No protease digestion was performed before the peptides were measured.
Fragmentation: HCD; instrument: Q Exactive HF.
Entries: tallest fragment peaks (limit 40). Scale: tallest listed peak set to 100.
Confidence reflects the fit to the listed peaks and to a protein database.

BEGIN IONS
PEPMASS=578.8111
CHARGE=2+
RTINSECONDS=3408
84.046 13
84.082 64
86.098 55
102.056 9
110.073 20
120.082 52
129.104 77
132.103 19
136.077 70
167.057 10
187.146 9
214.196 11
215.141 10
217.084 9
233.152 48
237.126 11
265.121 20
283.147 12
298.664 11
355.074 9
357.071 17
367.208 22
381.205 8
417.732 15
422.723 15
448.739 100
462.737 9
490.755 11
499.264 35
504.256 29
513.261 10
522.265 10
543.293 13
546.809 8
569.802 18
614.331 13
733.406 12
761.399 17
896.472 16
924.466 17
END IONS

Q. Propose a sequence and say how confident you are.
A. REEKAFYTL [high]

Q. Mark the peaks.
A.
136.077  immonium Y
84.082  immonium K-NH3
86.098  immonium L/I
120.082  immonium F
233.152  y2
504.256  b8-H2O(2+)
265.121  int(YT)
132.103  y1
569.802  precursor-H2O(2+)
761.399  b6
924.466  b7
896.472  a7
84.046  immonium E-H2O
614.331  b5
543.293  b4
733.406  a6
237.126  int(YT-CO)
298.664  b5-H2O(2+)
215.141  y2-H2O
513.261  b8(2+)
102.056  immonium E
462.737  b7(2+)
381.205  b6(2+)

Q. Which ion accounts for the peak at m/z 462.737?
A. It is b7(2+) at m/z 462.737: the first 7 residues (REEKAFY), charge 2+.

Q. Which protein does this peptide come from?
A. Cadherin-10 (CDH10, Q9Y6N8), residues 119 to 127.

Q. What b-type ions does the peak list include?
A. b4, b5, b6, b7 and b8.

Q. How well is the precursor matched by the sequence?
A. By calculation the m/z is 578.8035, which means an error of +13.2 ppm.